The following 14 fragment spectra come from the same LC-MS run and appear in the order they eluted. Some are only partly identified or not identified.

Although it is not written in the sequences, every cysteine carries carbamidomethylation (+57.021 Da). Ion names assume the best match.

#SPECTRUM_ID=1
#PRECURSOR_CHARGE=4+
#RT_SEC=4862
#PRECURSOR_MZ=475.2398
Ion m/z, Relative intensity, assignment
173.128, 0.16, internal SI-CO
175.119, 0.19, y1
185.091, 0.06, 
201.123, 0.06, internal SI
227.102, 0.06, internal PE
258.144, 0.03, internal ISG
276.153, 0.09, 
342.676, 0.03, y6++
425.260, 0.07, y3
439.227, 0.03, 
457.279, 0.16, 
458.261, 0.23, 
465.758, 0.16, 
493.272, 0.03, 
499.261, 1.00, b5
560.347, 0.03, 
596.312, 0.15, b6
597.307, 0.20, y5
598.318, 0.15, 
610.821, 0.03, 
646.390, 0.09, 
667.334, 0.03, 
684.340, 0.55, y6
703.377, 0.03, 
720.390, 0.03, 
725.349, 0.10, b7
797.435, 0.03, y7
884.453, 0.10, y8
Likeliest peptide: RLGGDPETSTSISGDLHR [very likely]; alternatively RLGGDPETSTSLSGDLHR [long shot]
The sequence fits with Ile and with Leu.
Share of listed intensity explained: 71% | Stretches of unproven order: R1-D5, T8-T10, G14-D15, L16-H17

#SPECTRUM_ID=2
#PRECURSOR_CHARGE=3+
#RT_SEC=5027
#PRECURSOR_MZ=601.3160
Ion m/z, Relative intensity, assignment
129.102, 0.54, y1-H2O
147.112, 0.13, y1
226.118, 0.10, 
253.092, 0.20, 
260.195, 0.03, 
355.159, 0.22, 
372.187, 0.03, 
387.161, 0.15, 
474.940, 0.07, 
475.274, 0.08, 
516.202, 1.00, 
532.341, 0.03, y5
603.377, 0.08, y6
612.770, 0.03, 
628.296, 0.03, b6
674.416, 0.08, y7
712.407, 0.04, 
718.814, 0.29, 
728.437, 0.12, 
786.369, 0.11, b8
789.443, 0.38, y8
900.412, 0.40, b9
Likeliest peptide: DLRDGATGNIDAATKVGK [very likely]
Share of listed intensity explained: 43% | Stretches of unproven order: D1-A6, T7-G8, T14-G17

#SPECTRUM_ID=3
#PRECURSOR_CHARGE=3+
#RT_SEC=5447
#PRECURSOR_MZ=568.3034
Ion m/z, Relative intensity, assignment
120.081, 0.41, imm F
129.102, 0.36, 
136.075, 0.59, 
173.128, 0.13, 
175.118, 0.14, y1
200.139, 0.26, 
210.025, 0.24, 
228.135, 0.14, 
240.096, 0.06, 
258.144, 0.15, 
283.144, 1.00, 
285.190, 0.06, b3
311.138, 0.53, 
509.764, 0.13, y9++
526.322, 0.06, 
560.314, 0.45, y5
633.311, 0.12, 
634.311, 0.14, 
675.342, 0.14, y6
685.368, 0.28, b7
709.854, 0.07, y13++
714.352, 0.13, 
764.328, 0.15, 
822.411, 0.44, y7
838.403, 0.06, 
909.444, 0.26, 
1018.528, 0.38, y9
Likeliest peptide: KGVPMATPVFDGAKER [very likely]
Share of listed intensity explained: 36% | Stretches of unproven order: K1-V3, P4-T7, P8-V9, G12-E15

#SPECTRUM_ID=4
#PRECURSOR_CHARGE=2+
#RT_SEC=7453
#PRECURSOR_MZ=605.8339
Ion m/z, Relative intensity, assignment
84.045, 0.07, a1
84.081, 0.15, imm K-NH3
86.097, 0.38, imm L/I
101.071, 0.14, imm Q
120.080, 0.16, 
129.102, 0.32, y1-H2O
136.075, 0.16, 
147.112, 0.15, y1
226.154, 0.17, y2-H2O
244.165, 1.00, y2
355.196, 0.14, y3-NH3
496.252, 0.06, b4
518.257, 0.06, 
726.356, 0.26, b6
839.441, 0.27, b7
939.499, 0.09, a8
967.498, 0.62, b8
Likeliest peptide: [-17.0265]-QRIDMVIQPK [near certain]
Share of listed intensity explained: 91% | Stretches of unproven order: Q1-D4, M5-V6

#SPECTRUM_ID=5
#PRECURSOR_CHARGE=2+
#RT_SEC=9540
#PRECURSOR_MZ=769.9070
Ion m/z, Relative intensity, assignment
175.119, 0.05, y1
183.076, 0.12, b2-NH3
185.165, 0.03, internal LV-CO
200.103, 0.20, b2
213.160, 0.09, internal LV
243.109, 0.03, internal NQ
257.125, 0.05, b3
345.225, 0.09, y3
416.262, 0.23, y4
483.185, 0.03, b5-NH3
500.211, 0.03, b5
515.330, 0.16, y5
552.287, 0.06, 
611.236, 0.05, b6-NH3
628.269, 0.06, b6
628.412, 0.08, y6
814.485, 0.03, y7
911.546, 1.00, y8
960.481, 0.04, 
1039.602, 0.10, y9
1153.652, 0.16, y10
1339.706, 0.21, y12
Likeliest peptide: AQGENQPWLVAGIR [near certain]
Share of listed intensity explained: 97% | Stretches of unproven order: A1-Q2, G12-I13

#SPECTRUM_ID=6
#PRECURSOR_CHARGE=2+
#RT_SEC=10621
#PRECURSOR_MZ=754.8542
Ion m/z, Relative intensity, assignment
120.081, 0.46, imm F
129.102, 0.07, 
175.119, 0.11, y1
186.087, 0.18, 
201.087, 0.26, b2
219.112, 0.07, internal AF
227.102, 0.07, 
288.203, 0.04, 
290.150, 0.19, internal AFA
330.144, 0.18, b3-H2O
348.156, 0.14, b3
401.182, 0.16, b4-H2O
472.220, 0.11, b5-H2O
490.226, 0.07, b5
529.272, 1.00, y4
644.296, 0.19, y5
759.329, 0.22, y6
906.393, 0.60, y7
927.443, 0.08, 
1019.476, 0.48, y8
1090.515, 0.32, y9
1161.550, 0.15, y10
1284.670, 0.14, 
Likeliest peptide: EAFAALFDDPQER [near certain]
Share of listed intensity explained: 89% | Stretches of unproven order: E1-A2, P10-E12

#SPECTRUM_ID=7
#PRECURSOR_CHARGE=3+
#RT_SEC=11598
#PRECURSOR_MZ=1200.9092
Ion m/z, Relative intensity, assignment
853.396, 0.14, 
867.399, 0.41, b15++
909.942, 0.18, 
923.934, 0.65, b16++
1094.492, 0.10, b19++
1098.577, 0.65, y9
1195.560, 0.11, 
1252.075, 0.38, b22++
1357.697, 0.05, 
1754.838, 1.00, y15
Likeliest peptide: GREQGYLTYAEVNDHLPEDISDPEQVEDIIR [toss-up]

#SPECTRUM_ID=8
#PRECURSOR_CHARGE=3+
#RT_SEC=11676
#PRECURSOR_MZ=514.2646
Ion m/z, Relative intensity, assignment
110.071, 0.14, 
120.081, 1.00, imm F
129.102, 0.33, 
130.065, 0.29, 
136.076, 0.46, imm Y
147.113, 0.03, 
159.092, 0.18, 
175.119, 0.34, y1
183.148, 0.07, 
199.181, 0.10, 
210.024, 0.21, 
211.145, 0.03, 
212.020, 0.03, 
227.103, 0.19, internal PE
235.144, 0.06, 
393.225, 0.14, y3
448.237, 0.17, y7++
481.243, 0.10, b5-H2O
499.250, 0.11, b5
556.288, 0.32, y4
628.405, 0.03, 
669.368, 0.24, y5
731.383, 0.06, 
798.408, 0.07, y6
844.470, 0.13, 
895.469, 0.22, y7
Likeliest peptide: EAVQAFPELYFAR [near certain]
Share of listed intensity explained: 67% | Stretches of unproven order: E1-A5, F11-A12

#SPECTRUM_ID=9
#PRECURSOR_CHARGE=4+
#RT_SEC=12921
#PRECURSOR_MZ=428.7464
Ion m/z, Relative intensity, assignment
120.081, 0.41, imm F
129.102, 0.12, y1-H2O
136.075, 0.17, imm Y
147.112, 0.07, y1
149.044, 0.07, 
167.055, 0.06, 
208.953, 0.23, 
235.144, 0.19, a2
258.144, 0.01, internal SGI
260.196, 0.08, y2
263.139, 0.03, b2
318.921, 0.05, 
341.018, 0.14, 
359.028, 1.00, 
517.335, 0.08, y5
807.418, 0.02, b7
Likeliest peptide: YVSLKDTIAGFSGILK [very likely]
Share of listed intensity explained: 44% | Stretches of unproven order: Y1-V2, S3-T7, I8-F11, S12-I14

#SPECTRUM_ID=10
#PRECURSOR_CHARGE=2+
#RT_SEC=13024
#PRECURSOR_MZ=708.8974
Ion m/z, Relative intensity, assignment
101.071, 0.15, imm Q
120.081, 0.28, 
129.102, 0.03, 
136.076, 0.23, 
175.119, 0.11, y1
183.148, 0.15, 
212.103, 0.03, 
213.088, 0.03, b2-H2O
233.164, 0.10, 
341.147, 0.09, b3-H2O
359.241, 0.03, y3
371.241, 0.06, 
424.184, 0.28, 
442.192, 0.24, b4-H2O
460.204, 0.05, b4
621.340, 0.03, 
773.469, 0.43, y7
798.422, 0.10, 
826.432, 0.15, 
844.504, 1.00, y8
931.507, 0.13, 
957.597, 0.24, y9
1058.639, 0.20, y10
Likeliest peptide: ETQTIAGMIIALR [near certain]
Share of listed intensity explained: 62% | Stretches of unproven order: E1-Q3, G7-I10, A11-L12

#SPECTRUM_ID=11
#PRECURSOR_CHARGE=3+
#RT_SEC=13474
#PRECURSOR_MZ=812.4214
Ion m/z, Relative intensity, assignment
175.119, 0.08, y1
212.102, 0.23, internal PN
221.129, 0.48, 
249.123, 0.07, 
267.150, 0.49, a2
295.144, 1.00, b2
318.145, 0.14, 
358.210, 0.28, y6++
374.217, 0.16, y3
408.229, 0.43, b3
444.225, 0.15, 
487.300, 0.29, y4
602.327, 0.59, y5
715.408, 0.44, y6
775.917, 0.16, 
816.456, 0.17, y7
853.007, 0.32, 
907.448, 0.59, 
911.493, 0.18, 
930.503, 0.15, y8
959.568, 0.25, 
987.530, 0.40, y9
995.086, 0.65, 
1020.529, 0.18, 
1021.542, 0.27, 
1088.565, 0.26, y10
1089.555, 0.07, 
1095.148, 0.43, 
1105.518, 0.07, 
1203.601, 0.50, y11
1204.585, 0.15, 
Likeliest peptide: FFIVNLSPNSLDTGNTLDLAQR [near certain]
Share of listed intensity explained: 57% | Stretches of unproven order: V4-L11, A20-Q21

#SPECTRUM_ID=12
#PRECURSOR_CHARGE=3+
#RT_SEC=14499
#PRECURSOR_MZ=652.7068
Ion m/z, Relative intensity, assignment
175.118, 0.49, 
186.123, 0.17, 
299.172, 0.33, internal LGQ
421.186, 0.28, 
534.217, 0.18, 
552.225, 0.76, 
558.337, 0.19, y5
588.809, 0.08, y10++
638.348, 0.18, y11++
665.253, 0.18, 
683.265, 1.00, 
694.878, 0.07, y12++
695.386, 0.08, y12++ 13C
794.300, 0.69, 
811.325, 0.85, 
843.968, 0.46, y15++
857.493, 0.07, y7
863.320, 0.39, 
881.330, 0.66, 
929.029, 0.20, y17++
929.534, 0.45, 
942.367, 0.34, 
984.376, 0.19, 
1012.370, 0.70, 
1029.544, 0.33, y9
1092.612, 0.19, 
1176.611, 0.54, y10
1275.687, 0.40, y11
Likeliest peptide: VGLGQLIVFGDWISRPAK [very likely]
Share of listed intensity explained: 28% | Stretches of unproven order: G2-L3, G4-L6, G10-D11, W12-I13, S14-K18

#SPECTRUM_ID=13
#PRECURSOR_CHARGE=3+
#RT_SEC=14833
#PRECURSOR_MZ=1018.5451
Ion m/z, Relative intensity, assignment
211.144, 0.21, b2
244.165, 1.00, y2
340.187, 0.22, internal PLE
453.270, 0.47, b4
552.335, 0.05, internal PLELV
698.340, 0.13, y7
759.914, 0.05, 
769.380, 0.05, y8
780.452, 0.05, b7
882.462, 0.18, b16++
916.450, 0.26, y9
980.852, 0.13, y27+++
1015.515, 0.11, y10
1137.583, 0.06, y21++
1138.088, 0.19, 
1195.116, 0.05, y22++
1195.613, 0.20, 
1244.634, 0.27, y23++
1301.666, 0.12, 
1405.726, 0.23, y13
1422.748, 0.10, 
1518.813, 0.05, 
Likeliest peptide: IPLELVDVADQLKDVDFKVFAGPANDPK [very likely]
Share of listed intensity explained: 83% | Stretches of unproven order: L3-E4, V8-V15, F17-K18, G22-D26, P27-K28

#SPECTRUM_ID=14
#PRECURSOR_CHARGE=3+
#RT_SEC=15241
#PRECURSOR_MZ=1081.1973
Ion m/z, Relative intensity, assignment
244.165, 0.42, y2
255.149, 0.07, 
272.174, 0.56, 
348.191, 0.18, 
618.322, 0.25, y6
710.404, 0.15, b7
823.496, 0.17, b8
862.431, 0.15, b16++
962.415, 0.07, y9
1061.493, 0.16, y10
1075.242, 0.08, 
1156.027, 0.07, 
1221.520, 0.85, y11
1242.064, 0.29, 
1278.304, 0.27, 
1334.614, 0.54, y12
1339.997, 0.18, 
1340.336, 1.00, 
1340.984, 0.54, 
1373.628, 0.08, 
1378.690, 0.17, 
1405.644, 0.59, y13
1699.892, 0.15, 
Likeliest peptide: FAGHALLITIEEADNQLAICVNDDGPGYPK [very likely]
Share of listed intensity explained: 48% | Stretches of unproven order: F1-L7, T9-Q16, N22-D24, G25-Y28, P29-K30

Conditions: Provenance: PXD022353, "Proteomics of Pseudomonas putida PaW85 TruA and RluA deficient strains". The sample originates from Pseudomonas putida KT2440. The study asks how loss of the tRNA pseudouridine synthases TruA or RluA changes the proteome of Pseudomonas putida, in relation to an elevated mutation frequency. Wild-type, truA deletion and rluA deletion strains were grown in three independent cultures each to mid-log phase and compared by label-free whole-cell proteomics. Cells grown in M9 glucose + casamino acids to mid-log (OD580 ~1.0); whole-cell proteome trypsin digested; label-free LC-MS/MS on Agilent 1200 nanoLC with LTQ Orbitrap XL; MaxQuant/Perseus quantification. The proteins underwent trypsin digestion. Acquisition was done on LTQ Orbitrap XL.